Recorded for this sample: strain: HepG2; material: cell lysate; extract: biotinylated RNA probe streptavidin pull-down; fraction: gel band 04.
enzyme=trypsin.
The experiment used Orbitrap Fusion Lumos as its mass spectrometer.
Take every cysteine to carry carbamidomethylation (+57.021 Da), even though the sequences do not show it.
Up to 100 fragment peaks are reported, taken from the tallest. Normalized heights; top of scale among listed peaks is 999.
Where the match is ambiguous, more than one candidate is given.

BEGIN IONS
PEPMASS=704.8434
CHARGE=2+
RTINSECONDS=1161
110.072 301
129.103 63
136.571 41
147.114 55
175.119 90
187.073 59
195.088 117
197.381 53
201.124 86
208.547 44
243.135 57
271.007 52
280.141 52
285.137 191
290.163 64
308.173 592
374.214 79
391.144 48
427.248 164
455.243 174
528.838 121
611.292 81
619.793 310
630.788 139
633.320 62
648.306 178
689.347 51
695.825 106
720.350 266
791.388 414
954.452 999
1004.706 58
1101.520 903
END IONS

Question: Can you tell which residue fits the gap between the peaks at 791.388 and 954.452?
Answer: Peak-to-peak difference 163.064; matches tyrosine (Y), residue mass 163.063.

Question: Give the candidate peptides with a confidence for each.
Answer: IGHFYASQMAQR
Certainty: 99%

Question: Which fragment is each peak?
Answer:
m/z 110.072: Imm-H
m/z 175.119: y_1
m/z 195.088: internal GH
m/z 285.137: internal HF
m/z 290.163: b_3-18
m/z 308.173: b_3
m/z 374.214: y_3
m/z 427.248: a_4
m/z 455.243: b_4
m/z 619.793: y_10(2+)
m/z 633.320: y_5
m/z 648.306: y_11(2+)
m/z 689.347: b_6
m/z 720.350: y_6
m/z 791.388: y_7
m/z 954.452: y_8
m/z 1101.520: y_9

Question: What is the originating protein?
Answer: Insulin-like growth factor 2 mRNA-binding protein 1 (IGF2BP1, Q9NZI8), residues 540 to 551.

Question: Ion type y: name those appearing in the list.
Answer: y1, y3, y5, y6, y7, y8, y9, y10 and y11.